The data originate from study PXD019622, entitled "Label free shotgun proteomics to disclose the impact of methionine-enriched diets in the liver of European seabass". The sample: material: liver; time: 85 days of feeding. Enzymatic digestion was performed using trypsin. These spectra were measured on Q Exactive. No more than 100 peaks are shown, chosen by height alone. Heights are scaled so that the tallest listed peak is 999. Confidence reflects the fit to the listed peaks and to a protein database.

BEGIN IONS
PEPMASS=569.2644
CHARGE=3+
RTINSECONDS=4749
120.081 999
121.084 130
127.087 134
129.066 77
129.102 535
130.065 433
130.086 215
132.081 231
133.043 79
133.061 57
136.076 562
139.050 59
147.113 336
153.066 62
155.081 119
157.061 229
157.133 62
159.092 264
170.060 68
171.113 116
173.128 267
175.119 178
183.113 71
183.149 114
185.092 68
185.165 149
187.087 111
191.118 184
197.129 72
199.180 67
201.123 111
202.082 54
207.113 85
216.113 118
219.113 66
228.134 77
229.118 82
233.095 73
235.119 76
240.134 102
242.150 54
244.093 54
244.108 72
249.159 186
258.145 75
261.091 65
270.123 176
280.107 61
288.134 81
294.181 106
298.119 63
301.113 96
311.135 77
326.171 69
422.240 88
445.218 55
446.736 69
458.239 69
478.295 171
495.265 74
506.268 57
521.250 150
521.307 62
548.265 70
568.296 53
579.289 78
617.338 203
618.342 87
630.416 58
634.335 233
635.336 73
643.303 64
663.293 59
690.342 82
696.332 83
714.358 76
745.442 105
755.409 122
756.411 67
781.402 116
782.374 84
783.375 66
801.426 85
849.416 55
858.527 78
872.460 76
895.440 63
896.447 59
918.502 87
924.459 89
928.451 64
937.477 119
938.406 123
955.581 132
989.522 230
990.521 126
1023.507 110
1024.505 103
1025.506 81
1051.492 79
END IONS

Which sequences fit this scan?
EWGPSC[Carbamidomethyl]PHSFVGAFK (99%)

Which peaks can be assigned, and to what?
imm F at 120.08, imm F M+1 at 121.08, y1-18 at 129.10, y1-17 at 130.09, imm C(cam) at 133.04, y1 at 147.11, imm W at 159.09, y3^2 at 183.11, int VGA at 228.13, a2 at 288.13, y2 at 294.18, b2-18 at 298.12, y4 at 422.24, y12^3 at 445.22, y8^2 at 446.74, y9^2 at 495.27, y5 at 521.31, y7 at 755.41, y7 M+1 at 756.41, y9 at 989.52, y9 M+1 at 990.52